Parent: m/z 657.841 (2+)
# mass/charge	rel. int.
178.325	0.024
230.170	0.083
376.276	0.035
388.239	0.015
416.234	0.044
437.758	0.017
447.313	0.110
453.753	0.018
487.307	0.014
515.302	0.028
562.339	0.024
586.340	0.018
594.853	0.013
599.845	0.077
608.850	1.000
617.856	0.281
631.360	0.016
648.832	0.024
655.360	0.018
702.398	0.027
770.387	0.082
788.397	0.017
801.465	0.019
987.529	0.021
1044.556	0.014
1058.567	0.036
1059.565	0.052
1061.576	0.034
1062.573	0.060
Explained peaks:
mz,ion
376.276,y1 +K[TMT6plex]
447.313,y2 +A
562.339,y3 +D
416.234,b2 +[TMT6plex]-GE
515.302,b3 +V
586.340,b4 +A
631.360,y4-H3PO4
702.398,y5-H3PO4
801.465,y6-H3PO4
655.360,b5-H3PO4
770.387,b6-H3PO4
388.239,a2
487.307,a3
608.850,prec-H3PO4^2+
648.832,prec-H2O^2+
230.170,tag ion
First choice: [TMT6plex]-GEVAS[Phospho]DAK[TMT6plex] 99%
PTMs: a TMT 6/10/11-plex tag on the N-terminus, phosphorylation on S5 and a TMT 6/10/11-plex tag on K8 | Formula: C47[13C]8H94N11[15N]2O21P | Theoretical neutral mass: 1313.6634 Da | Cleavages seen: 6 of 7 | Source protein: Galectin-1 (Lgals1, P16045) | Position in protein: 22-29 | Organism: Mus musculus | Residues the ladder does not order: G1-E2

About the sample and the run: In terms of species, the sample is from Mus musculus. The sample: strain: C57BL/6J; material: quadriceps muscle; extract: TiO2 phosphopeptide enrichment (acetyl-lysine flow-through); sex: male; mixed groups: young, aged, aged + Corylin, pooled reference. Proteolytic enzyme: trypsin. Acquired on Orbitrap Fusion Lumos.